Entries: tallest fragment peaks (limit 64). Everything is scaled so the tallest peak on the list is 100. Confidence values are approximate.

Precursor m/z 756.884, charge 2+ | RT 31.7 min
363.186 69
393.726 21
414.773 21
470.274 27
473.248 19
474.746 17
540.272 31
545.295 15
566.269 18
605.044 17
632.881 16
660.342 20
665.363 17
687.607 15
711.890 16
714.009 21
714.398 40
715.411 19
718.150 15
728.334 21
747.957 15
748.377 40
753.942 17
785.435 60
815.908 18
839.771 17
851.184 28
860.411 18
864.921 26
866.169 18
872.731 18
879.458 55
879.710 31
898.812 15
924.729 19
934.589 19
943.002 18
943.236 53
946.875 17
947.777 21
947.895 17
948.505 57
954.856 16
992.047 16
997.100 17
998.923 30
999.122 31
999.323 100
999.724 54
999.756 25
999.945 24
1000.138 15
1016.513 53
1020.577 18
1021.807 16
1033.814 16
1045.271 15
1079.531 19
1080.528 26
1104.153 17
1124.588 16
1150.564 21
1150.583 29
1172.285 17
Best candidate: RVVDLMAYMASKE
Certainty: 99%
Mods: none | Formula: C65H109N17O20S2 | Bonds covered: 6 of 12 | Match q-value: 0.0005
Peak annotations:
y3: 363.186
b7: 785.435
b8: 948.505
b6: 714.398
prec-NH3++: 748.377
b9++: 540.272
b10: 1150.583
b4: 470.274
y6: 728.334
b9: 1079.531
b8++: 474.746

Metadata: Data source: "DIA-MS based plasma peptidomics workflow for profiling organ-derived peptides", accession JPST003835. Organism of origin: Mus musculus. Conditions of this sample: material: kidney; extract: endogenous peptide extract. No digest: the peptides were measured without adding a protease. Instrument of acquisition: timsTOF HT.